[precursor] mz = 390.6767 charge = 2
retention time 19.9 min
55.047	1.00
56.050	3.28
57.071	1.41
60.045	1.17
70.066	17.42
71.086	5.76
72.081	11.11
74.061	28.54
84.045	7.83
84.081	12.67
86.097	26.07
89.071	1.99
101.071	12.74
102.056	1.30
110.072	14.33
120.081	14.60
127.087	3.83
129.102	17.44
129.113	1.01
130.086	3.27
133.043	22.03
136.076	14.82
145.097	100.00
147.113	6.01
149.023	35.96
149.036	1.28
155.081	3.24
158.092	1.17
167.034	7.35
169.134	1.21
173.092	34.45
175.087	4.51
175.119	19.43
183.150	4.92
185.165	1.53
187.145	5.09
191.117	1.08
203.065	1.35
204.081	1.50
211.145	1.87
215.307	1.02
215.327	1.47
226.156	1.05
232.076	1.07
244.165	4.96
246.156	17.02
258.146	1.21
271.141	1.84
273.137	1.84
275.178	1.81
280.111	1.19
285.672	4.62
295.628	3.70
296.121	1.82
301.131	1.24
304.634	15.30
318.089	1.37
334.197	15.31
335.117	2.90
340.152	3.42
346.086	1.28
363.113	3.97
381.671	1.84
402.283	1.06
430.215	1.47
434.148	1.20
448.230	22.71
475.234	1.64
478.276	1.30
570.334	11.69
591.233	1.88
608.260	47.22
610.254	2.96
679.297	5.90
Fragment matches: y1 +R (175.12), y5 (608.26), y5++ (304.63), y6 +A (679.30), y6++ (340.15), b2 +TA (173.09), y1-NH3 (158.09), y5-NH3 (591.23), y5-NH3++ (296.12), b2-H2O (155.08), a1 (74.06), a2 (145.10), prec-H2O++ (381.67), int GMNM (434.15), imm(R) (129.11)
Hits:
#1 TAGMNMR, probability 0.70
Precursor neutral mass: 779.339 Da

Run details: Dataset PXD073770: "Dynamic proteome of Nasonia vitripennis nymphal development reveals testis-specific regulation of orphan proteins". The analysed material came from Nasonia vitripennis. Digestion enzyme: trypsin. Analysis was carried out on Q Exactive HF.